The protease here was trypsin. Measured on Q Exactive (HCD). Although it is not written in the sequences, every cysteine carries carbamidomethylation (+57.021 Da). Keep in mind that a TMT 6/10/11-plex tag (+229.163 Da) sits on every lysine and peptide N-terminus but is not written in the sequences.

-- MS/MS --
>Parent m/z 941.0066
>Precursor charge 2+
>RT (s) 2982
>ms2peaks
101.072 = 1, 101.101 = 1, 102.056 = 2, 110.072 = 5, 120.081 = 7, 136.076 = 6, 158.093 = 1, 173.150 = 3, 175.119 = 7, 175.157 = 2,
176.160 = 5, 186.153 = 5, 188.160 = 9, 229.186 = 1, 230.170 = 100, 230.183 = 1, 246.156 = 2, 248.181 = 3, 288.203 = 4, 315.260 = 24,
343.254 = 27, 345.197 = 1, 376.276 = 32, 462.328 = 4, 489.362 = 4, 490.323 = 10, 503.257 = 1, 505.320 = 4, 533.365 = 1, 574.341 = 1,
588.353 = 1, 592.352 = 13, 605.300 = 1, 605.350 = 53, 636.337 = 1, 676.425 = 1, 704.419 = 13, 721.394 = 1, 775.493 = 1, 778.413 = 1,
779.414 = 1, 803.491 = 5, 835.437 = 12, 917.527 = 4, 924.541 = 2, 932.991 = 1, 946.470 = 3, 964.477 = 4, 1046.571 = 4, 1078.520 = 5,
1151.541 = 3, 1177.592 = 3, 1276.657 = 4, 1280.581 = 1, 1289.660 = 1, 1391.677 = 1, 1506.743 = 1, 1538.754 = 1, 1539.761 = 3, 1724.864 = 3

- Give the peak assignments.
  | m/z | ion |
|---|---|
| 376.276 | y1 |
| 505.320 | y2 |
| 592.352 | y3 |
| 721.394 | y4 |
| 778.413 | y5 |
| 835.437 | y6 |
| 964.477 | y7 |
| 1078.520 | y8 |
| 1177.592 | y9 |
| 1276.657 | y10 |
| 1391.677 | y11 |
| 1538.754 | y12 |
| 343.254 | b1 |
| 490.323 | b2 |
| 605.350 | b3 |
| 704.419 | b4 |
| 803.491 | b5 |
| 917.527 | b6 |
| 1046.571 | b7 |
| 1289.660 | b10 |
| 574.341 | y3-H2O |
| 946.470 | y7-H2O |
| 315.260 | a1 |
| 462.328 | a2 |
| 676.425 | a4 |
| 775.493 | a5 |
| 102.056 | immonium E |
| 120.081 | immonium F |
| 230.170 | whole tag |

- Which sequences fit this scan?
  IFDVVNEGGESEK, probability 0.99

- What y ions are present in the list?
  y1, y2, y3, y4, y5, y6, y7, y8, y9, y10, y11 and y12.

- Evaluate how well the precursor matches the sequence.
  Theoretical m/z = 941.0039, thus error = +2.8 ppm.

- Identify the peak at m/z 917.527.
  The peak at m/z 917.527 is the ion b6, which here means the first 6 residues (IFDVVN), charge 1+.